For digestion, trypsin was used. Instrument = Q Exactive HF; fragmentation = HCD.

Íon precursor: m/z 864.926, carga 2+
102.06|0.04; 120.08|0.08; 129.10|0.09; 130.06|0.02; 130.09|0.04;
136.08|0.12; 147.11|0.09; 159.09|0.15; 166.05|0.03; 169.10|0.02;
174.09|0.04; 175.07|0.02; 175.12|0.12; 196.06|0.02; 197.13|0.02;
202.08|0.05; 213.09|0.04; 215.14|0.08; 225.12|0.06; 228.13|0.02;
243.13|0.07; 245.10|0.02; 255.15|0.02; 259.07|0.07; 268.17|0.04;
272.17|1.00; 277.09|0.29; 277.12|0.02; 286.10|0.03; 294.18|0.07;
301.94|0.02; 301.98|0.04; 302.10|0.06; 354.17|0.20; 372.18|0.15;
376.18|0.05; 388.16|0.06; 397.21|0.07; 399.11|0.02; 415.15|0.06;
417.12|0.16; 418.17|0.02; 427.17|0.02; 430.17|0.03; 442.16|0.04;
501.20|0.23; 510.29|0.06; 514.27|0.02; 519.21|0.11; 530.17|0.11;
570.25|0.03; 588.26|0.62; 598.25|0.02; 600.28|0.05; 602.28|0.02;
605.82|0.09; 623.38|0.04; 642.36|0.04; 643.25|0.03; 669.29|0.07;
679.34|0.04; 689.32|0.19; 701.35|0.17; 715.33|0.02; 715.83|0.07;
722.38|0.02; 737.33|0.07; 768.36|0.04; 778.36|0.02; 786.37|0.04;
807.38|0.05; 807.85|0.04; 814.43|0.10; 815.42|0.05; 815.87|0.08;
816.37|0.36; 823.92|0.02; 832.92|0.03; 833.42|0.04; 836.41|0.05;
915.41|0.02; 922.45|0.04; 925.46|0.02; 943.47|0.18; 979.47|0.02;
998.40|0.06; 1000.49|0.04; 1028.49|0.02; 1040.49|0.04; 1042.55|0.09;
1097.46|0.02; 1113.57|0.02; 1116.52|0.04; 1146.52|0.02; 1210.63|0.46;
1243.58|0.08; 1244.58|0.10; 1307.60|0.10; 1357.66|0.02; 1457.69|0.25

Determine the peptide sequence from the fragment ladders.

Neutral mass 1727.837 Da (precursor m/z 864.926, 2+).

y-ion series, C-terminus onward, starting at 19.018 (water plus a proton):
y1 147.11: +128.09 = K
y3 376.18: +229.07 = possibly D + N
y5 588.26: +212.08 = possibly D + P
y6 701.35: +113.09 = L/I
y7 814.43: +113.08 = L/I
y8 943.47: +129.04 = E
y9 1042.55: +99.08 = V
y10 1113.57: +71.02 = A
y11 1210.63: +97.06 = P
y12 1357.66: +147.03 = M(+15.99)
From: last y ion; to: whole peptide (MH+); difference: 371.18 = unidentified residues

b ions, from the N-terminus, starting at a proton (1.007):
b2 243.13: +242.12 = possibly E + L/I, or K + N
b3 372.18: +129.05 = E
b4 519.21: +147.03 = M(+15.99)
b? 786.37: +267.16 = unidentified residues
b? 915.41: +129.04 = E
b? 1028.49: +113.08 = L/I

Reading, N- to C-terminus: [242.12 Da]EM(+15.99)PAVELL[212.08 Da][229.07 Da]K (unresolved stretches are given as masses). Read L as L or I.

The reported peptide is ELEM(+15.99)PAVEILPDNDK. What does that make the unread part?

EL weighs 242.127, for the gap of 242.12.
PD weighs 212.080, for the gap of 212.08.
ND weighs 229.070, for the gap of 229.07.
Whole peptide: calculated 1727.829 Da, measured 1727.837.

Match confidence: confident
Matched peaks: 147.11 is y1; 376.18 is y3; 588.26 is y5; 701.35 is y6; 814.43 is y7; 943.47 is y8; 1042.55 is y9; 1113.57 is y10; 1210.63 is y11; 605.82 is y11++; 1357.66 is y12; 679.34 is y12++; 243.13 is b2; 372.18 is b3; 519.21 is b4; 786.37 is b7; 915.41 is b8; 1028.49 is b9; 129.10 is y1-H2O; 130.09 is y1-NH3; 570.25 is y5-H2O; 925.46 is y8-H2O; 225.12 is b2-H2O; 354.17 is b3-H2O; 501.20 is b4-H2O; 598.25 is b5-H2O; 669.29 is b6-H2O; 722.38 is b7-CH4SO; 768.36 is b7-H2O; 102.06 is a1; 215.14 is a2; 832.92 is prec-CH4SO++; 268.17 is internal PAV; 397.21 is internal PAVE; 442.16 is internal PDND; 510.29 is internal PAVEI; 623.38 is internal PAVEIL; 833.42 is prec-CH4SO++ isotope